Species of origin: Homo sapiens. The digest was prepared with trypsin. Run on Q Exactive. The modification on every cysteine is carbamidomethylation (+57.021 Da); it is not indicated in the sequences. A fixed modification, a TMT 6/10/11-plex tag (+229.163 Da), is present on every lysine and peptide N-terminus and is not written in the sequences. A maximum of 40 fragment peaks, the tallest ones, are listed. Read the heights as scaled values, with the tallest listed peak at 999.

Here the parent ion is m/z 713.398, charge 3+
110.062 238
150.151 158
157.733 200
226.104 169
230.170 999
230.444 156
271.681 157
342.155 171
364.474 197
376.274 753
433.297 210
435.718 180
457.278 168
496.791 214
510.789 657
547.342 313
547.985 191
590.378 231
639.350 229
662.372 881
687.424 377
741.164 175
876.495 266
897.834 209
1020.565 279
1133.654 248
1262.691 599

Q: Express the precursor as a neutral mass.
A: Neutral mass: 2137.172 Da; formula: (m/z − 1.00728) × 3.

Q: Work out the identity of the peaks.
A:
y1	376.274
y2	433.297
y3	547.342
y4	662.372
y6	876.495
b7	1020.565
b7++	510.789
b8	1133.654
b9	1262.691
intact tag	230.170

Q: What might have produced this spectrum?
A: DRTYLAALETLDNGK (0.99)

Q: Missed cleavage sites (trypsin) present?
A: Total missed: 1 (after R2).

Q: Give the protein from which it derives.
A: Aldehyde dehydrogenase, mitochondrial (ALDH2, P05091), residues 115 to 129.

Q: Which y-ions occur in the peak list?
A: y1, y2, y3, y4 and y6.